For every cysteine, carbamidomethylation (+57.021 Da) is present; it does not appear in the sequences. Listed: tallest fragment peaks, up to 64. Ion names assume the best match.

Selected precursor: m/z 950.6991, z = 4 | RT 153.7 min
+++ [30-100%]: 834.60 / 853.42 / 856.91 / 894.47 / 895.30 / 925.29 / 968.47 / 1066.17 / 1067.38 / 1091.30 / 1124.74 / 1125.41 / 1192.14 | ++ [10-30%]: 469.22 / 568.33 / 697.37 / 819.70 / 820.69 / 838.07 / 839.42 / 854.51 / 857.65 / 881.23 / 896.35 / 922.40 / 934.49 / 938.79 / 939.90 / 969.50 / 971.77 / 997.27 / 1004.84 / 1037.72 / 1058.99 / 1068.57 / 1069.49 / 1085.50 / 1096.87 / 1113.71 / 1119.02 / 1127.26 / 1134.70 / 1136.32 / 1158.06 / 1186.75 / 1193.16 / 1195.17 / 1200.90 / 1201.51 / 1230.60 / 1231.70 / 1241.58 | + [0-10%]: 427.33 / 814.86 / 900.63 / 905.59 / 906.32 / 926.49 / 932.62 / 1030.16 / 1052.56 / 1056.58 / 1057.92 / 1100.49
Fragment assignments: 469.22 (y4), 568.33 (y5), 697.37 (y6), 853.42 (y8), 968.47 (y9), 1230.60 (y11), 1091.30 (y28^3+), 1100.49 (b10), 834.60 (b15^2+), 997.27 (b18^2+), 1134.70 (b20^2+), 1192.14 (b21^2+), 427.33 (y8^2+ or b4), 854.51 (y8 M+1), 969.50 (y9 M+1), 1231.70 (y11 M+1)
First choice: TPEVTCVVVDVSHEDPEVQFN[+0.9840]WYVDGVEVHNAK picked at isotope +1
Reliability: possible, 50%
Runners-up: TPEVTCVVVDVSHEDPEVQ[+0.9840]FNWYVDGVEVHNAK picked at isotope +1 - possible, 40%
Protein: Immunoglobulin heavy constant gamma 2 (IGHG2, P01859)
Organism: Homo sapiens

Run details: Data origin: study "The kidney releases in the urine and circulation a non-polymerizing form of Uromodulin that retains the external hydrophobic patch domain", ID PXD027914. The sample is from Homo sapiens. The sample: method: Orbitrap Fusion Lumos, trypsin digest, CID. Proteolytic enzyme: trypsin. Frag. method: CID. Fragment masses are of low resolution, good to about 0.5 m/z.